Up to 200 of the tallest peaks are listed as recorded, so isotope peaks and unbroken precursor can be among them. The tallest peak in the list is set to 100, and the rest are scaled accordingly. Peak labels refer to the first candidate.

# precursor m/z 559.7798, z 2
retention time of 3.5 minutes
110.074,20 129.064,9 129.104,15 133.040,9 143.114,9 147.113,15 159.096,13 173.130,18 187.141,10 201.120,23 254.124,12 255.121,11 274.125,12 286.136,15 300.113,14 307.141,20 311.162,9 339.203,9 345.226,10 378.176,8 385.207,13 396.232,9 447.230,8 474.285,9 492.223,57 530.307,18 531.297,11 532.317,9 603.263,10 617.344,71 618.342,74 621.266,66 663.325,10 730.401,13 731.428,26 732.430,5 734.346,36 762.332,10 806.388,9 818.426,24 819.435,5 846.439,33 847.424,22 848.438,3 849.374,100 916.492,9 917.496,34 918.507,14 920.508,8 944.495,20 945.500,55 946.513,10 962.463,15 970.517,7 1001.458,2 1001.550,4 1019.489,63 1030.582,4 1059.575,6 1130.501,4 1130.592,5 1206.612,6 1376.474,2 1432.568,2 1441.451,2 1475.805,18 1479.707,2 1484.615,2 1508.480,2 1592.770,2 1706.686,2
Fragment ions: y_1 +K at 147.113 | y_2 +C(+57.02) at 307.141 | y_3 +A at 378.176 | y_5 +GG at 492.223 | y_6 +E at 621.266 | y_7 +L at 734.346 | y_8 +D at 849.374 | y_9 +I at 962.463 | y_10 +G at 1019.489 | b_4 at 385.207 | y_6-H2O at 603.263 | y_10-H2O at 1001.458 | a_2 at 129.104
Plausible peptides:
1. VGIDLEGGAC(+57.02)K: confident
Error: +1.2 ppm | Matched intensity: 35% | Cleavages seen: 9 of 10 | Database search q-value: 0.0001 | Residues whose order the peaks leave open: none

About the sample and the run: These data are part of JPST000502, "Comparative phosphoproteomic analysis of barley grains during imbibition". Experimental condition: organism: Hordeum vulgare; strain: Golden Promise; material: embryo; extract: phosphopeptide enrichment (HAMMOC, titania). Peptides were produced with trypsin as the protease. Spectra were acquired on TripleTOF 5600.